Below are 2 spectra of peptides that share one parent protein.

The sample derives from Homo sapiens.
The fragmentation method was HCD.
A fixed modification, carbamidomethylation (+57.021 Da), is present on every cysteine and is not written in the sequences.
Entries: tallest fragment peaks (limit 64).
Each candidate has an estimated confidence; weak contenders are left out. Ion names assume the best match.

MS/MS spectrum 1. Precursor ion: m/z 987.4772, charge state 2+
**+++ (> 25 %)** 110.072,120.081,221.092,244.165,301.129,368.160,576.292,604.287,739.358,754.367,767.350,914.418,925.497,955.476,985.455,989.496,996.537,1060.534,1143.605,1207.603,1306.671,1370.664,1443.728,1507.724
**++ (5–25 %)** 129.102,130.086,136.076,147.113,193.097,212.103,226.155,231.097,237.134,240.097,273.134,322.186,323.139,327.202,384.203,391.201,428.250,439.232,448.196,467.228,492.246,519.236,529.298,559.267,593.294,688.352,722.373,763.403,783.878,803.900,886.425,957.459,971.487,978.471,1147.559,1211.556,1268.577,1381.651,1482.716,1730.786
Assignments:
147.11	y1+
244.17	y2+
391.20	y3+
492.25	y4+
593.29	y5+
763.40	y7+
989.50	y9+
1060.53	y10+
1207.60	y11+
1370.66	y12+
1507.72	y13+
754.37	y13++
803.90	y14++
221.09	b2+
368.16	b3+
467.23	b4+
604.29	b5+
767.35	b6+
914.42	b7+
985.46	b8+
1211.56	b10+
1268.58	b11+
1381.65	b12+
1482.72	b13+
1730.79	b15+
129.10	y1-H2O+
130.09	y1-NH3+
226.16	y2-H2O+
327.20	y3-CH4SO+
428.25	y4-CH4SO+
529.30	y5-CH4SO+
925.50	y9-CH4SO+
971.49	y9-H2O+
996.54	y10-CH4SO+
1143.61	y11-CH4SO+
1306.67	y12-CH4SO+
1443.73	y13-CH4SO+
193.10	a2+
439.23	a4+
576.29	a5+
739.36	a6+
886.43	a7+
957.46	a8+
955.48	p-CH4SO++
978.47	p-H2O++
237.13	internal-VH
273.13	internal-HY-CO
301.13	internal-HY
384.20	internal-FVH
448.20	internal-HYF
519.24	internal-HYFA
110.07	imm H
120.08	imm F
136.08	imm Y
Shortlist:
#1 GYFVHYFAPEGLTTM[Oxidation]PK, probability 99%

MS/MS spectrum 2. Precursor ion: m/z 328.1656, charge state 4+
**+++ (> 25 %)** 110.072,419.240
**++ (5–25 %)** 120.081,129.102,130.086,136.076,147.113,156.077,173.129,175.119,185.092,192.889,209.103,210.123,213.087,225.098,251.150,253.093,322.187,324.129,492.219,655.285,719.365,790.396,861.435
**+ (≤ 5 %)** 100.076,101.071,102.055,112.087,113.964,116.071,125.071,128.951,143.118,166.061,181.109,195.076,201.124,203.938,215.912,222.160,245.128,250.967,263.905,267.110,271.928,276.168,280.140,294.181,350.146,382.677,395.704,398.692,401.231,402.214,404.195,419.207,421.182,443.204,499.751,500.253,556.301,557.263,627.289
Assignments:
175.12	y1+
322.19	y2+
419.24	y3+
210.12	y3++
556.30	y4+
719.37	y5+
790.40	y6+
395.70	y6++
861.44	y7+
499.75	y8++
557.26	y9++
404.20	y10+++
401.23	y3-H2O+
402.21	y3-NH3+
181.11	internal-HA-CO
185.09	internal-PD-CO
209.10	internal-HA
213.09	internal-PD
225.10	internal-DH-CO
245.13	internal-PF
253.09	internal-DH
280.14	internal-HAA
324.13	internal-DHA
350.15	internal-PDH
421.18	internal-PDHA
443.20	internal-HAAY
492.22	internal-PDHAA
655.29	internal-PDHAAY
110.07	imm H
112.09	imm R-NH3
120.08	imm F
136.08	imm Y
500.25	y8++ 13C
Shortlist:
#1 VPDHAAYHPFR, probability 99%

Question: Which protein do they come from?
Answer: Inter-alpha-trypsin inhibitor heavy chain H4 (ITIH4, Q14624).

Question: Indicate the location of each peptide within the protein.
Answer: GYFVHYFAPEGLTTMPK (257-273), VPDHAAYHPFR (678-688).

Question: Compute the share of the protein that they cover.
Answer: Together they cover 28 out of 930 residues (3%).